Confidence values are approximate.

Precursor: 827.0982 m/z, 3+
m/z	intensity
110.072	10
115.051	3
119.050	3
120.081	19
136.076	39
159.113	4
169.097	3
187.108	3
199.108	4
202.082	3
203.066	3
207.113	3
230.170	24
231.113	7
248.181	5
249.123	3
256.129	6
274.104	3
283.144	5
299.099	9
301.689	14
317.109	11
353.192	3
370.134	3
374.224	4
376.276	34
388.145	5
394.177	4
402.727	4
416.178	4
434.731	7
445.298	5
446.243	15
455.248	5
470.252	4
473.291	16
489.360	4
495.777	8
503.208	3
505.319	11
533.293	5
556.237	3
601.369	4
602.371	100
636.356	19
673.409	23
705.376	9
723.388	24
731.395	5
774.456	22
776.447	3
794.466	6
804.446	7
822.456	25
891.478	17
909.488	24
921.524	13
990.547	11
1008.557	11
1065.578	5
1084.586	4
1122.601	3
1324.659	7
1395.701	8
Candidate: [TMT6plex]-SGVYSVSVGGSDAYFTAPEK[TMT6plex] (prob. 0.99)
Mods: a TMT 6/10/11-plex tag on the N-terminus and a TMT 6/10/11-plex tag on K20
Elemental formula: C106[13C]8H173N23[15N]2O36
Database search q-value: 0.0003
Source protein: Pentraxin family member (CRP, A0ABI7XJI2)
Residues: 87-106
Protein's organism: Felis catus
Observed mass: 2478.273 Da
Order not fixed by the main ion series: S1-G2, S11-D12
Fragment matches: 115.051 (GG internal) | 120.081 (immonium F) | 136.076 (immonium Y) | 159.113 (SV-CO internal) | 169.097 (AP internal) | 187.108 (SV internal) | 202.082 (GGS internal) | 203.066 (SD internal) | 230.170 (whole tag) | 231.113 (FT-H2O internal) | 249.123 (FT internal) | 274.104 (SDA internal) | 301.689 (y3++) | 317.109 (GGSD internal) | 374.224 (b2) | 376.276 (y1) | 445.298 (a3) | 473.291 (b3) | 505.319 (y2) | 602.371 (y3) | 636.356 (b4) | 673.409 (y4) | 705.376 (b5-H2O) | 723.388 (b5) | 774.456 (y5) | 794.466 (a6) | 804.446 (b6-H2O) | 822.456 (b6) | 891.478 (b7-H2O) | 909.488 (b7) | 921.524 (y6) | 990.547 (b8-H2O) | 1008.557 (b8) | 1065.578 (b9) | 1084.586 (y7) | 1122.601 (b10) | 1324.659 (b12) | 1395.701 (b13)

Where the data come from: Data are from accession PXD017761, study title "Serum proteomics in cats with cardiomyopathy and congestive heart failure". The material is from Felis catus. The sample: material: serum. The proteins were cleaved with trypsin. What were the spectra measured on? Q Exactive.